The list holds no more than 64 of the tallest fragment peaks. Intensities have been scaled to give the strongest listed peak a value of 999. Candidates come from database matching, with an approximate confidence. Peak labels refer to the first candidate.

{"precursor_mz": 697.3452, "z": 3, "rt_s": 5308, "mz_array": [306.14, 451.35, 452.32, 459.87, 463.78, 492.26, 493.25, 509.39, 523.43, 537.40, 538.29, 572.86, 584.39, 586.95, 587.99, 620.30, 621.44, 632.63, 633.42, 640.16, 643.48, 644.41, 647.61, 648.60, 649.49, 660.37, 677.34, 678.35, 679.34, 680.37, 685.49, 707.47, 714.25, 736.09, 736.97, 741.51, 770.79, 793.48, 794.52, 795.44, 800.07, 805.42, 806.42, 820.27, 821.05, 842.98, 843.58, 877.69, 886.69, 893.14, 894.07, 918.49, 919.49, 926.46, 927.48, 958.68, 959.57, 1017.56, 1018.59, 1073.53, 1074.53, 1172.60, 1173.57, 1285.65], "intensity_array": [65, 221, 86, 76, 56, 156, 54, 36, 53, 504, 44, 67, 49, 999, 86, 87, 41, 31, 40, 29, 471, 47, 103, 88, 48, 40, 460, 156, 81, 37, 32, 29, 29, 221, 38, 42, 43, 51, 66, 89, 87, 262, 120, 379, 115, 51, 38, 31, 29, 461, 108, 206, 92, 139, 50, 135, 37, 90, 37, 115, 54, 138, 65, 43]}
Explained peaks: 306.14 y2, 459.87 y7++, 492.26 y3, 493.25 y3 isotope, 509.39 y8++, 537.40 b6++, 586.95 b7++, 620.30 y4, 621.44 y4 isotope, 643.48 b8++, 660.37 y5-NH3, 677.34 y5, 678.35 y5 isotope, 707.47 b9++, 736.09 b10++, 795.44 b4, 800.07 b11++, 805.42 y6, 806.42 y6 isotope, 893.14 b12++, 918.49 y7, 919.49 y7 isotope, 926.46 b5, 927.48 b5 isotope, 958.68 b13++, 1017.56 y8, 1018.59 y8 isotope, 1073.53 b6, 1074.53 b6 isotope, 1172.60 b7, 1173.57 b7 isotope, 1285.65 b8
Sequences that fit:
1. (tmtpro)-IDDM(ox)MFVLQGQWMR [85%]
2. (tmtpro)-IDDMM(ox)FVLQGQWMR [15%]
Theoretical neutral mass: 2089.0120 Da
Mass error: +0.9 ppm
Share of listed intensity explained: 71%
Backbone bonds with an ion: 10 of 13
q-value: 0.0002
Observed mass: 2089.014 Da

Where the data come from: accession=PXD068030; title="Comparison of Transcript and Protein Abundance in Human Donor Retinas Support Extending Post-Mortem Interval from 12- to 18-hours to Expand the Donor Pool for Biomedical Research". Species of origin: Homo sapiens. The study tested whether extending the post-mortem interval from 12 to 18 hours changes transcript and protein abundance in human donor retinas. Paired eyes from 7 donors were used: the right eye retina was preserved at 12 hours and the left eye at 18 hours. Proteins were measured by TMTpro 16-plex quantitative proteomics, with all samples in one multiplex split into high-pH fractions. Conditions of this sample: material: retina (macular punch inferior to fovea); mixed in multiplex: post-mortem interval 12 h and 18 h, 7 donors; fraction: high pH fraction 29% acetonitrile. The proteins were cleaved with trypsin. Measured on Orbitrap Eclipse (CID). Fragment m/z values are accurate only to about 0.5.